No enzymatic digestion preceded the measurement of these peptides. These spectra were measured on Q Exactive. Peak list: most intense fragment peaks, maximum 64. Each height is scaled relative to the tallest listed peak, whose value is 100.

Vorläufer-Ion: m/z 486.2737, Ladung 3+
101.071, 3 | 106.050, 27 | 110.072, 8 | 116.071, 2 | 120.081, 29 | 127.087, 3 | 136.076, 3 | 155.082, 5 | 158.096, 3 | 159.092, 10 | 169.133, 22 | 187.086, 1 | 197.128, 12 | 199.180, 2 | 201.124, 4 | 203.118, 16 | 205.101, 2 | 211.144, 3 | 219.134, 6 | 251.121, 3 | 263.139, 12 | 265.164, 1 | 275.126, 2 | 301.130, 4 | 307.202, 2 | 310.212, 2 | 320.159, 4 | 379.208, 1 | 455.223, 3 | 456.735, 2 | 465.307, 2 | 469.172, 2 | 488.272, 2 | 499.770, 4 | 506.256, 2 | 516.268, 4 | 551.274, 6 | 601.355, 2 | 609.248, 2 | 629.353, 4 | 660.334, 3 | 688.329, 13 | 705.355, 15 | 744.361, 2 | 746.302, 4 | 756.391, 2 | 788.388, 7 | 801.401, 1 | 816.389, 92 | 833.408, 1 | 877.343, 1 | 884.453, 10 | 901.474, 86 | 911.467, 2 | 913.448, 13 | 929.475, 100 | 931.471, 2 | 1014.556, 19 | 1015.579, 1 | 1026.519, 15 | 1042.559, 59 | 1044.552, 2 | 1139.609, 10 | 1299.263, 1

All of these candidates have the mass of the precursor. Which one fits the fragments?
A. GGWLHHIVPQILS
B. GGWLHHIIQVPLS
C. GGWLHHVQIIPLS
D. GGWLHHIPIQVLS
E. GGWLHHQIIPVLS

Candidate E, GGWLHHQIIPVLS.

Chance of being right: 99%
Assigned peaks:
m/z 101.071: imm(Q)
m/z 106.050: y1
m/z 110.072: imm(H)
m/z 159.092: imm(W)
m/z 169.133: PV-28 internal
m/z 197.128: PV internal
m/z 201.124: y2-18
m/z 211.144: IP internal
m/z 219.134: y2
m/z 275.126: HH internal
m/z 301.130: b3
m/z 310.212: IPV internal
m/z 379.208: HQI internal
m/z 456.735: b8-17(2+)
m/z 516.268: LHHQ internal
m/z 551.274: b5
m/z 660.334: a6
m/z 688.329: b6
m/z 816.389: b7
m/z 901.474: a8
m/z 911.467: b8-18
m/z 929.475: b8
m/z 1042.559: b9
m/z 1139.609: b10